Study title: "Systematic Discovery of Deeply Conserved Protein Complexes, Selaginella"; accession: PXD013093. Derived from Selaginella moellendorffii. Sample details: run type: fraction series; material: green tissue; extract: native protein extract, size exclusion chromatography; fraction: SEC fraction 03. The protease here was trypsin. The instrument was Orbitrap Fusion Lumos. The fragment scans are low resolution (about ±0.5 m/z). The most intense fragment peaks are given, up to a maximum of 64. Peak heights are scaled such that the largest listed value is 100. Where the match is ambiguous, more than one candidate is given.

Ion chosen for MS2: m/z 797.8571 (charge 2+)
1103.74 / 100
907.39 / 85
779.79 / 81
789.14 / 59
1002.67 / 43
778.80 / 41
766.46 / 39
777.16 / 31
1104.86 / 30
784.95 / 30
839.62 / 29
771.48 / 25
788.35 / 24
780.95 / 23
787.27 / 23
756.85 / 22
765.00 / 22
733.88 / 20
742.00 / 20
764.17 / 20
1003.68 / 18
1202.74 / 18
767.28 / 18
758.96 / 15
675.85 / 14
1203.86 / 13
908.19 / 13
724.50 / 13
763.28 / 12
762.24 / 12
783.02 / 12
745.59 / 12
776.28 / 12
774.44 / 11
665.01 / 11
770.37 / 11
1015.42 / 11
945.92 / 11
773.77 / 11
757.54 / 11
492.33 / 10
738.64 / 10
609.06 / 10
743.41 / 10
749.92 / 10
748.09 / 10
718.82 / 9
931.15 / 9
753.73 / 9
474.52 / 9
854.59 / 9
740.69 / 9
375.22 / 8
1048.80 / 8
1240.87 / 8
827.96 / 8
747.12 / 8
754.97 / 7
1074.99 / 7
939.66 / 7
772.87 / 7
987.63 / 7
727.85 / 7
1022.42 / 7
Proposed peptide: TGSFVTYDSM(ox)ESVR
Conf.: 0.99
Mods: oxidation on M10; Molecular formula: C67H103N17O26S; Share of listed intensity explained: 29%; Backbone bonds with an ion: 5 of 13; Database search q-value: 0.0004; Order not shown by the fragments: T1-F4, S9-R14
Annotation: 474.52 = b5-H2O, 492.33 = b5, 724.50 = y6, 738.64 = b7-H2O or y13-H2O^2, 789.14 = p-H2O^2, 839.62 = y7, 1002.67 = y8, 1003.68 = y8 iso1, 1103.74 = y9, 1104.86 = y9 iso1, 1202.74 = y10, 1203.86 = y10 iso1